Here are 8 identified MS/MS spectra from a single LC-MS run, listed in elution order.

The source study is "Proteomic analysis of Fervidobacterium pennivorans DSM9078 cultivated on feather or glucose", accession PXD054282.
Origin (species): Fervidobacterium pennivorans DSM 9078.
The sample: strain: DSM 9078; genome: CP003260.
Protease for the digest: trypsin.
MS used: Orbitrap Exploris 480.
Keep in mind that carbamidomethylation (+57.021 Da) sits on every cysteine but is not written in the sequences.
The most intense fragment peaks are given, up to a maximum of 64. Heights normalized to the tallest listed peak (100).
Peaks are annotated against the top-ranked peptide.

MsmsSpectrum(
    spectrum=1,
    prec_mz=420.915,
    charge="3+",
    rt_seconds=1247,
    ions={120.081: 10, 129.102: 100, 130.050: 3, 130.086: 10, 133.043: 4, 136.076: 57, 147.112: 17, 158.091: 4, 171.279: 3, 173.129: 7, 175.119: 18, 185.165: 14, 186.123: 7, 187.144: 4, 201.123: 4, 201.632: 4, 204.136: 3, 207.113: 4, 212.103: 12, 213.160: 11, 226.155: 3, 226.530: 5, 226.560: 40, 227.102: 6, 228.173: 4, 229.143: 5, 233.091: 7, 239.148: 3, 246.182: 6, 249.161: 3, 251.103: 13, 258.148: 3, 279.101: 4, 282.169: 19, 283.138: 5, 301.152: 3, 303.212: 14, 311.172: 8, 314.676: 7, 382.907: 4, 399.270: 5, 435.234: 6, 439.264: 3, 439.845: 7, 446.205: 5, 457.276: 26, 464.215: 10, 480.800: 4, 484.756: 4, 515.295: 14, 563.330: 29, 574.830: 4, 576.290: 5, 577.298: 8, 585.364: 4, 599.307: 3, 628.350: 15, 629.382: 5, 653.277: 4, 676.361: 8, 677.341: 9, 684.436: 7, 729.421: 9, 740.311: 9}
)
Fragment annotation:
m/z 147.112: y1 +K
m/z 246.182: y2 +V
m/z 457.276: y4 +PN
m/z 229.143: y4^2+
m/z 585.364: y5 +K
m/z 684.436: y6 +V
m/z 399.270: y7^2+ +I
m/z 480.800: y8^2+ +Y
m/z 301.152: b3 +DGK
m/z 464.215: b4 +Y
m/z 577.298: b5 +I
m/z 676.361: b6 +V
m/z 129.102: y1-18
m/z 130.086: y1-17
m/z 228.173: y2-18
m/z 439.264: y4-18
m/z 283.138: b3-18
m/z 446.205: b4-18
m/z 311.172: int(PNV)
m/z 136.076: imm(Y)
Candidates, best first: {"DGKYIVKPNVK": 0.99}
PTMs: none
Share of listed intensity explained: 44%
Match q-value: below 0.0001
Measured neutral mass: 1259.723 Da

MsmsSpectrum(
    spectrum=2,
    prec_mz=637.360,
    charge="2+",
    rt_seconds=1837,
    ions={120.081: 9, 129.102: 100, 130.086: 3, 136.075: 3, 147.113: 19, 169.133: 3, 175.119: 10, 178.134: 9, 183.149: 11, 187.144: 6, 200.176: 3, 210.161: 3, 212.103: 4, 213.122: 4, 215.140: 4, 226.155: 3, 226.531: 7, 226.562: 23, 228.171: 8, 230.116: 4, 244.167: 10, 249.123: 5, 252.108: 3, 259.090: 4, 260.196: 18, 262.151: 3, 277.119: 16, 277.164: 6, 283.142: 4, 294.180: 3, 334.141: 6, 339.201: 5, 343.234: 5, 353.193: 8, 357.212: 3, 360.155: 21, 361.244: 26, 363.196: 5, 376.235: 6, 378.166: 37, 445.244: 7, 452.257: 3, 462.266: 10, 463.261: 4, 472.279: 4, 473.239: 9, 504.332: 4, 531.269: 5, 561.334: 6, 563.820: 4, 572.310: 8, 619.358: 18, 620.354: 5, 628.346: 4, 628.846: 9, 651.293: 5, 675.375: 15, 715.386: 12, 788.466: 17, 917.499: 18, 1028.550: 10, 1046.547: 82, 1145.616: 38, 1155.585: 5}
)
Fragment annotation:
m/z 175.119: y1 +R
m/z 262.151: y2 +S
m/z 363.196: y3 +T
m/z 462.266: y4 +V
m/z 561.334: y5 +V
m/z 675.375: y6 +N
m/z 788.466: y7 +L
m/z 917.499: y8 +E
m/z 1046.547: y9 +E
m/z 1145.616: y10 +V
m/z 228.171: b2 +KV
m/z 357.212: b3 +E
m/z 445.244: y4-17
m/z 210.161: b2-18
m/z 339.201: b3-18
m/z 200.176: a2
m/z 628.346: precursor-18^2+
m/z 628.846: precursor-17^2+
Candidates, best first: {"KVEELNVVTSR": 0.99}
PTMs: none
Share of listed intensity explained: 34%
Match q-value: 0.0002
Measured neutral mass: 1272.705 Da

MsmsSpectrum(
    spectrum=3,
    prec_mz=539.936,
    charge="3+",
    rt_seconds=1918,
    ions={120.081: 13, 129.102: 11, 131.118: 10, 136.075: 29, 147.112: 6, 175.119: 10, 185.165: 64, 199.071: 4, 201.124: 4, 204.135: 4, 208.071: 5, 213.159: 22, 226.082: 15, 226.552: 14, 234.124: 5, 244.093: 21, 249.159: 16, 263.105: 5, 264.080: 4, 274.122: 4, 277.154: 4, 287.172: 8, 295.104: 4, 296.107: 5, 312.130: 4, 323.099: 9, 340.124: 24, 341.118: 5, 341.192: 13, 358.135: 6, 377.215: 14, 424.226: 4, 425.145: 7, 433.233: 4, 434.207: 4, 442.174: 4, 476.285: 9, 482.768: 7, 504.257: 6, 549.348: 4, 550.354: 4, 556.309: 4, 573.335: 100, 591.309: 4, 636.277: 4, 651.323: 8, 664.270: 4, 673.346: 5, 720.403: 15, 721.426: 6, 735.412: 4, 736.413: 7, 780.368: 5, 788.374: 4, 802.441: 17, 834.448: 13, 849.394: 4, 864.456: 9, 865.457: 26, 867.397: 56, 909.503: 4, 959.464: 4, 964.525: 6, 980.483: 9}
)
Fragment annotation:
m/z 147.112: y1 +K
m/z 909.503: y7
m/z 591.309: y10^2+ +SGQ
m/z 274.122: b2 +LC
m/z 129.102: y1-18
m/z 136.075: imm(Y)
Candidates, best first: {"LCYSGQYTKEQLK": 0.90}
PTMs: only the fixed ones
Share of listed intensity explained: 8%
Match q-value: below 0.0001
Measured neutral mass: 1616.786 Da
Further peaks fit a co-eluting peptide: ENNFPVTTR (2+), giving y1 175.119, b2 244.093, b3 358.135, y3 377.215, y4 476.285, y5 573.335, y6 720.403, y7 834.448

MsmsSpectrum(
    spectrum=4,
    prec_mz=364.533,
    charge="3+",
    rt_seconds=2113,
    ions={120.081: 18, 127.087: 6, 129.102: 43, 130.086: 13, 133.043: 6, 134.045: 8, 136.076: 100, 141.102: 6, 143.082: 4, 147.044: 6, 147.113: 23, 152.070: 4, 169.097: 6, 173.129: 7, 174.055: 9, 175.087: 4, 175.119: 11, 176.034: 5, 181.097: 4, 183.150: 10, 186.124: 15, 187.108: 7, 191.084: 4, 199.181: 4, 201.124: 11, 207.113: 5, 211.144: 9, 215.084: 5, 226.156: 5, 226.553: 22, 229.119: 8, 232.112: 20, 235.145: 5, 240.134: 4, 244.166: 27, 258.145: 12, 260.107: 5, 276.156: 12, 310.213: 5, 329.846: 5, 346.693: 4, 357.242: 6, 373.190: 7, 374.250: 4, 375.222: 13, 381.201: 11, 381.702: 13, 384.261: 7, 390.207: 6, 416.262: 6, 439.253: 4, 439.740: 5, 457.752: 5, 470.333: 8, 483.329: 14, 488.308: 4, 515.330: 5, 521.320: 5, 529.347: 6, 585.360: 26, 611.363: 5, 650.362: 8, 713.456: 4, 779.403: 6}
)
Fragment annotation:
m/z 175.119: y1 +R
m/z 374.250: y3 +AK
m/z 521.320: y4 +F
m/z 650.362: y5 +E
m/z 779.403: y6 +E
m/z 390.207: y6^2+
m/z 439.740: y7^2+ +V
m/z 381.201: y6-18^2+
m/z 186.124: a2
m/z 120.081: imm(F)
Candidates, best first: {"NVVEEFAKR": 0.90}
PTMs: none
Share of listed intensity explained: 14%
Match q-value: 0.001
Measured neutral mass: 1090.577 Da

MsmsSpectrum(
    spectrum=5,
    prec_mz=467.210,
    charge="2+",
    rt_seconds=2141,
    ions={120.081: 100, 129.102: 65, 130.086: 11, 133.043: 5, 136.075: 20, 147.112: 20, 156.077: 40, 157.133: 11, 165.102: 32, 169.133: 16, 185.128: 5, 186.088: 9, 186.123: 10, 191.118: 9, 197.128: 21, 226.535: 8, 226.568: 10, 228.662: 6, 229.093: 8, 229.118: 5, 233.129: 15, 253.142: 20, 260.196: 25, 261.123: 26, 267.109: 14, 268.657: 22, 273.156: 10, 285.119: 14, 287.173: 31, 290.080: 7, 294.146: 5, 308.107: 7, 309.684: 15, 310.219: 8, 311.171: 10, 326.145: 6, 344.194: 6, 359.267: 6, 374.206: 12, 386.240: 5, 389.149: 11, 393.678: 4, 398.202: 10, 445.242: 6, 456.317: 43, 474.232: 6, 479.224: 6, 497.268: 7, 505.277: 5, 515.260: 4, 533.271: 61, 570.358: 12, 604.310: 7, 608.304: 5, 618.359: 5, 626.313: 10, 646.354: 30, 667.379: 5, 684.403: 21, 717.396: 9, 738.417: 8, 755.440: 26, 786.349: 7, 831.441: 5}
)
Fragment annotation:
m/z 156.077: y1 +H
m/z 285.119: y2 +E
m/z 398.202: y3 +I
m/z 497.268: y4 +V
m/z 626.313: y5 +E
m/z 786.349: y6 +C
m/z 393.678: y6^2+
m/z 308.107: b2 +FC
m/z 267.109: y2-18
m/z 608.304: y5-18
m/z 389.149: int(CEV)
m/z 120.081: imm(F)
m/z 133.043: imm(C(cam))
Candidates, best first: {"FCEVIEH": 0.99}
PTMs: only the fixed ones
Share of listed intensity explained: 24%
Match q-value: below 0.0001
Measured neutral mass: 932.405 Da
Further peaks fit a co-eluting peptide: SGKPYIANNPVLK (3+), giving y1 147.112, y2 260.196, b3 273.156, y3 359.267, y4 456.317, b5 533.271, y5 570.358, b6 646.354, y6 684.403, b7 717.396, y7 755.440, b8 831.441

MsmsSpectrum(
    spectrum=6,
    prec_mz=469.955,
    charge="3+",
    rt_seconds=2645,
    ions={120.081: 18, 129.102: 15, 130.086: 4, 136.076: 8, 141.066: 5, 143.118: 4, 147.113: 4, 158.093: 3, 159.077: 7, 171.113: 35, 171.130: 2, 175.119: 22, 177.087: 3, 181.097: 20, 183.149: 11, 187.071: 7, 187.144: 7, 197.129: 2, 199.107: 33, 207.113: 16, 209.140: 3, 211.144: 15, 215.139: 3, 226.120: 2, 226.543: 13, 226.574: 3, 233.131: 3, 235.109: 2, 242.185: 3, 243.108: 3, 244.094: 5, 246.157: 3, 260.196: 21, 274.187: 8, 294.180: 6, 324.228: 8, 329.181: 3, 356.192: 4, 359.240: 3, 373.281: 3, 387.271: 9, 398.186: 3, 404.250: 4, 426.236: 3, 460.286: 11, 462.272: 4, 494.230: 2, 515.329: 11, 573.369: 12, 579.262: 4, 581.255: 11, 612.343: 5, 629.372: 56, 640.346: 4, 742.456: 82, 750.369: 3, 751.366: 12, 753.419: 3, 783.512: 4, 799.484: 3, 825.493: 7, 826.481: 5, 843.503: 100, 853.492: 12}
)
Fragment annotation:
m/z 175.119: y1 +R
m/z 246.157: y2 +A
m/z 359.240: y3 +I
m/z 460.286: y4 +T
m/z 573.369: y5 +L
m/z 783.512: y7 +PI
m/z 398.186: b3 +M[Oxidation]LH
m/z 158.093: y1-17
m/z 197.129: b2-64
m/z 233.131: a2
Candidates, best first: {"M[Oxidation]LHVKPILTIAR": 0.90}
PTMs: oxidation on M1
Share of listed intensity explained: 9%
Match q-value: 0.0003
Measured neutral mass: 1406.843 Da
Further peaks fit a co-eluting peptide: PTINQLVR (2+), giving b2 199.107, y2 274.187, y3 387.271, b4 426.236, y4 515.329, y5 629.372, y6 742.456, y7 843.503

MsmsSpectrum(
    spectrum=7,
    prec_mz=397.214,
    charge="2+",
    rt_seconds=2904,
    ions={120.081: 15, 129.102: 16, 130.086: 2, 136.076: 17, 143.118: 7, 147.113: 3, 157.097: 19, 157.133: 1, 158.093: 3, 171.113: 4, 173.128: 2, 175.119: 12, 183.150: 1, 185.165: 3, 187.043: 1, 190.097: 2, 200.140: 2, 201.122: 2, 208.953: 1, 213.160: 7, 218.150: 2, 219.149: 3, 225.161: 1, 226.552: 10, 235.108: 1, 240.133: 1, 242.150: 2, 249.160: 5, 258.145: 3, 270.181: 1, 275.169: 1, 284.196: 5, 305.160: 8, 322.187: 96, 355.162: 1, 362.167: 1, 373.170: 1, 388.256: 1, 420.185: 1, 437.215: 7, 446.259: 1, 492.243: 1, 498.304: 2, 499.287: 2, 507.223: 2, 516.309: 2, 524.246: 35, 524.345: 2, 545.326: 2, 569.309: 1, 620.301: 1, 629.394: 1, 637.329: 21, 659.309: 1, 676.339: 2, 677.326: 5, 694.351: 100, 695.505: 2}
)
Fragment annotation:
m/z 175.119: y1 +R
m/z 322.187: y2 +F
m/z 437.215: y3 +D
m/z 524.246: y4 +S
m/z 637.329: y5 +L
m/z 694.351: y6 +G
m/z 157.097: b2 +VG
m/z 270.181: b3 +L
m/z 158.093: y1-17
m/z 305.160: y2-17
m/z 420.185: y3-17
m/z 507.223: y4-17
m/z 620.301: y5-17
m/z 676.339: y6-18
m/z 677.326: y6-17
m/z 129.102: a2
m/z 143.118: int(GL-28)
m/z 171.113: int(GL)
m/z 173.128: int(LS-28)
m/z 201.122: int(LS)
m/z 240.133: int(GLS-18)
m/z 258.145: int(GLS)
m/z 373.170: int(GLSD)
m/z 120.081: imm(F)
Candidates, best first: {"VGLSDFR": 0.99}
PTMs: none
Share of listed intensity explained: 80%
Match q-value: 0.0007
Measured neutral mass: 792.413 Da

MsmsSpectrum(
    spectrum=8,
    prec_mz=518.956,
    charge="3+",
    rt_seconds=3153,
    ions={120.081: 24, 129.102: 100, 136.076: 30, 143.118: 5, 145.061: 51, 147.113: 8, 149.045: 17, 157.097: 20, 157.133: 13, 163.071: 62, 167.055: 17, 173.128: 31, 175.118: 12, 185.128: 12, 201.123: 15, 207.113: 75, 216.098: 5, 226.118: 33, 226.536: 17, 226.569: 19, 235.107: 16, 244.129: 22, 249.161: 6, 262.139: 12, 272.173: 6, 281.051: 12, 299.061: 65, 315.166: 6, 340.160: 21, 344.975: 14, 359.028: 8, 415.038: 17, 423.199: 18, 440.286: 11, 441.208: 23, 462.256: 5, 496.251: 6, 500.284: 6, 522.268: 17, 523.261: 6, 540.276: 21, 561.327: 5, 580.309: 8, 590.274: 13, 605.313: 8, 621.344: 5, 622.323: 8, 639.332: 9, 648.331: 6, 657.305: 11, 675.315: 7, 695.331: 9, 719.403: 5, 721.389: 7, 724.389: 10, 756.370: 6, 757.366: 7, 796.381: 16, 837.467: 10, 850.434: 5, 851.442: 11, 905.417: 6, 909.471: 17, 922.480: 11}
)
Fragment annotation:
m/z 175.118: y1 +R
m/z 580.309: y4 +EYL
m/z 695.331: y5 +D
m/z 796.381: y6 +T
m/z 909.471: y7 +L
m/z 721.389: y11^2+
m/z 648.331: y10-18^2+
m/z 500.284: b4-18
m/z 120.081: imm(F)
m/z 136.076: imm(Y)
Candidates, best first: {"LKEFKLTDEYLR": 0.90}
PTMs: none
Share of listed intensity explained: 12%
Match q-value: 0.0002
Measured neutral mass: 1553.846 Da